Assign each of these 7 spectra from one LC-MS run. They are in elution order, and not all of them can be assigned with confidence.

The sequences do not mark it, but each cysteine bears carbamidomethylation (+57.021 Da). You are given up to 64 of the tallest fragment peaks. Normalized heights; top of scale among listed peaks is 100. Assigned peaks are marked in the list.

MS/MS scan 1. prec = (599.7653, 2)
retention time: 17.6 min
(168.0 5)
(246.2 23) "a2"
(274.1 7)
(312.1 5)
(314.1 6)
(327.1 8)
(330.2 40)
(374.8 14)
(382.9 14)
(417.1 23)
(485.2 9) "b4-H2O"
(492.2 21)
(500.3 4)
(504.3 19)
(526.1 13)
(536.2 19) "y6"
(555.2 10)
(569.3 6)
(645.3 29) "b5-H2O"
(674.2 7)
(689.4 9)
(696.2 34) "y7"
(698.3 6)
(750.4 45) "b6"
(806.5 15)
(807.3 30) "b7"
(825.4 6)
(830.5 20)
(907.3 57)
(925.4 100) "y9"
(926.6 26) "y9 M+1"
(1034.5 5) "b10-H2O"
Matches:
1. LCTQCSGTGSK, probability 90%
Mods: only the fixed ones | Theoretical neutral mass: 1197.5118 Da | Measured neutral mass: 1197.516 Da

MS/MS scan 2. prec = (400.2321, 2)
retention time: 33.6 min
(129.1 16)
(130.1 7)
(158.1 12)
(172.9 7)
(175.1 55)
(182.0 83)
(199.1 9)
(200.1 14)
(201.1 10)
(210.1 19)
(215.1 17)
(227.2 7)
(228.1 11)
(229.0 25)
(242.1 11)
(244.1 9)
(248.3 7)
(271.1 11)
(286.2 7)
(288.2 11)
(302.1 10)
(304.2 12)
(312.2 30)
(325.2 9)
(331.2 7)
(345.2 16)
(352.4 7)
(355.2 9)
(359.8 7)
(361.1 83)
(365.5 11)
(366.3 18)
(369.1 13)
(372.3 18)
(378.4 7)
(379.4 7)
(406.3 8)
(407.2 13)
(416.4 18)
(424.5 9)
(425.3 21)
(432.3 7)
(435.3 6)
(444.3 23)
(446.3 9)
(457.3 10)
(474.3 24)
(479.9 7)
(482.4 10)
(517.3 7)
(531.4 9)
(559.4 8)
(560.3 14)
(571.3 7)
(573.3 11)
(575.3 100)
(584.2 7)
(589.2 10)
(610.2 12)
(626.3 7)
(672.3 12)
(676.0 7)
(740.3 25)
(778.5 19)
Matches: unassigned
Measured neutral mass: 798.450 Da

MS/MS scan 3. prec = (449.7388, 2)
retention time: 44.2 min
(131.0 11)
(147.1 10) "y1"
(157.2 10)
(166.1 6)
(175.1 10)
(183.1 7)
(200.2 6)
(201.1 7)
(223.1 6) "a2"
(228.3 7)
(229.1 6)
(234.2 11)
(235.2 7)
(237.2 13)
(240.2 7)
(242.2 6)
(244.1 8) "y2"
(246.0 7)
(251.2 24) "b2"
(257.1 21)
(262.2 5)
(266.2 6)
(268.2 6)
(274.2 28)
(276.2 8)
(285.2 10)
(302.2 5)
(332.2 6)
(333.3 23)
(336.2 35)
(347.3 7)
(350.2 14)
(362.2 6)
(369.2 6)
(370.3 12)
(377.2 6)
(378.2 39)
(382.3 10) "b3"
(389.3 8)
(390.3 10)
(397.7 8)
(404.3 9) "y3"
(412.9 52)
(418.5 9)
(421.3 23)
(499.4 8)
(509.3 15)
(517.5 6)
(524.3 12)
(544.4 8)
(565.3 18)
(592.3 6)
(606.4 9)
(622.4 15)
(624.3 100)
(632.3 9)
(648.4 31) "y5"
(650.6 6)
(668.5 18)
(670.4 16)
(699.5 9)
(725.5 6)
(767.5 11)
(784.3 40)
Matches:
1. LHMLCPK, probability 60%
Measured neutral mass: 897.463 Da

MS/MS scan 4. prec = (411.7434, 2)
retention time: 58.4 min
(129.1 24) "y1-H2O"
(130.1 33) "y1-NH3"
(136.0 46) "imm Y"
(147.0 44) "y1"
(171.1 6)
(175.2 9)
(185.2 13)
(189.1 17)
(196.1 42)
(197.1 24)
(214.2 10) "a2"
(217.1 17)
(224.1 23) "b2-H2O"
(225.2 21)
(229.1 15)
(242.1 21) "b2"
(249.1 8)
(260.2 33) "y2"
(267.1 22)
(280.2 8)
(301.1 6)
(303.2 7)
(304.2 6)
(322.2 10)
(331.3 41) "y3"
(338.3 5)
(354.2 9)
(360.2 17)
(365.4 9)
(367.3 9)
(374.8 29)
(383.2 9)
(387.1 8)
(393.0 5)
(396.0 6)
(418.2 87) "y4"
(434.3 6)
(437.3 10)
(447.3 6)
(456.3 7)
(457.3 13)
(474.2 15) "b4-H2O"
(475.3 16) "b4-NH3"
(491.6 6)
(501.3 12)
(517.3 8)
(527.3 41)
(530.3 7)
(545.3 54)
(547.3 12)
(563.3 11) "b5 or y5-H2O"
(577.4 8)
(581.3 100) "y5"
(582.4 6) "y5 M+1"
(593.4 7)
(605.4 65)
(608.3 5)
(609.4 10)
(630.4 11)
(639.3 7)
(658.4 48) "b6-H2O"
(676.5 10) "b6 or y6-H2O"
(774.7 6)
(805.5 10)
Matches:
1. QLYSALK, probability 95%
Mods: none | Theoretical neutral mass: 821.4647 Da | Measured neutral mass: 821.472 Da

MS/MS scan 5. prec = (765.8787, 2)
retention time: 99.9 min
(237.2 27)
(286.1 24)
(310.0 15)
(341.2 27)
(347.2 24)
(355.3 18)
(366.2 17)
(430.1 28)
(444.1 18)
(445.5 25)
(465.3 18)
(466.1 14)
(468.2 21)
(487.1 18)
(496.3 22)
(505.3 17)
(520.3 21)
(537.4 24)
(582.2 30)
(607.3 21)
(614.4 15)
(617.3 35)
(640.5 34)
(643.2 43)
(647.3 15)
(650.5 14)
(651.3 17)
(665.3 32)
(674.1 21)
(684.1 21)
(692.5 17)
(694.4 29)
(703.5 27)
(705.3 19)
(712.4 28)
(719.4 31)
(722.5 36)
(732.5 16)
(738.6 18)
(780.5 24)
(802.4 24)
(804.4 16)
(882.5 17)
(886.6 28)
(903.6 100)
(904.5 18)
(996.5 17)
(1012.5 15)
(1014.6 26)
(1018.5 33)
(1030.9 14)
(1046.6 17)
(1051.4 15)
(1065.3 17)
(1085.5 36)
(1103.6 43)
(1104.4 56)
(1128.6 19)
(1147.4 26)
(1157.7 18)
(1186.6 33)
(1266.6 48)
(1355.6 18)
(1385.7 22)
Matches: no peptide assigned
Measured neutral mass: 1529.743 Da

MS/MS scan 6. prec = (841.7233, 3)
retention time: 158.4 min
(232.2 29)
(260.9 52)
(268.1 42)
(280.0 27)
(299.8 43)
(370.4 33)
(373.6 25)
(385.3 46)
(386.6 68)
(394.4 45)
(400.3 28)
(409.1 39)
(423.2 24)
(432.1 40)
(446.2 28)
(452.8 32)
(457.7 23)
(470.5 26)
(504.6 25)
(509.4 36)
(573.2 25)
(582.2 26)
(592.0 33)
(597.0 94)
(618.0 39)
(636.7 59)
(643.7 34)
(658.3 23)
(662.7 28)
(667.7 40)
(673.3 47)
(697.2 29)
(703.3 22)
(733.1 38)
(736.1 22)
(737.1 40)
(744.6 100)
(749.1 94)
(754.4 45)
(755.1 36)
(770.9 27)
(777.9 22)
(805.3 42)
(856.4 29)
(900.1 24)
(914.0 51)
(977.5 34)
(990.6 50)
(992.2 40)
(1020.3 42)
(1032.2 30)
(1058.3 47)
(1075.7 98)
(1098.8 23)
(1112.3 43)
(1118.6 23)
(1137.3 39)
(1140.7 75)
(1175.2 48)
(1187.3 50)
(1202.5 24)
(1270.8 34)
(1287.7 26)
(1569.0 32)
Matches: unidentified
Measured neutral mass: 2522.148 Da

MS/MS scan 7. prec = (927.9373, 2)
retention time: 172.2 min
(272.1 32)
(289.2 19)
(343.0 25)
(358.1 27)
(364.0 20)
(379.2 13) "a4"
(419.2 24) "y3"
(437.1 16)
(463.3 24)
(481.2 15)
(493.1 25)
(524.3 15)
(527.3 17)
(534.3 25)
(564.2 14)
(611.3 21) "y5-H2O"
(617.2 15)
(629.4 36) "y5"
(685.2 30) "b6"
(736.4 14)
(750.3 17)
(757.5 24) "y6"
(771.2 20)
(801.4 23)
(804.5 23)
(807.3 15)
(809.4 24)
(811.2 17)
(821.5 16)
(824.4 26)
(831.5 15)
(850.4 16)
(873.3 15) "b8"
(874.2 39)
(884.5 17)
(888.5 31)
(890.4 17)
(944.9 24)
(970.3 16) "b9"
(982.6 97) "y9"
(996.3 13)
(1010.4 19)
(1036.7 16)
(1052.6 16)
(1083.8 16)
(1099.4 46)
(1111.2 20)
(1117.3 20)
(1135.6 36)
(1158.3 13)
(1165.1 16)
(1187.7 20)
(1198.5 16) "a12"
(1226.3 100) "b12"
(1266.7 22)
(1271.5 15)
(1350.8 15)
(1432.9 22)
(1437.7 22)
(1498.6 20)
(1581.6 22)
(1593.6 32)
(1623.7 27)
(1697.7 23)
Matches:
1. FGDSYDSTPGAQPLWTL, probability 85%
Mods: none | Theoretical neutral mass: 1853.8472 Da | Measured neutral mass: 1853.860 Da

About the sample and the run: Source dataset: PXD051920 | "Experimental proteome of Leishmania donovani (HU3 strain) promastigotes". Organism of origin: Leishmania donovani. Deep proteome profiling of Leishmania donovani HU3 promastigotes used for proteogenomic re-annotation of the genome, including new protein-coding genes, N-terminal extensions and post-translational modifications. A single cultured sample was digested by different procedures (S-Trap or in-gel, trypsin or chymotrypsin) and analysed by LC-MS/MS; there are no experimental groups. Mid-log promastigotes lysed in SDS/urea buffer; S-Trap trypsin digestion or short-run SDS-PAGE in-gel digestion with trypsin or chymotrypsin; C18 desalting; nanoLC (180 min gradient, C18) on LTQ-Orbitrap Velos Pro, top-20 DDA with dynamic exclusion. Enzyme used for proteolysis: trypsin. Instrument | LTQ Orbitrap Velos. Fragment masses are of low resolution, good to about 0.5 m/z.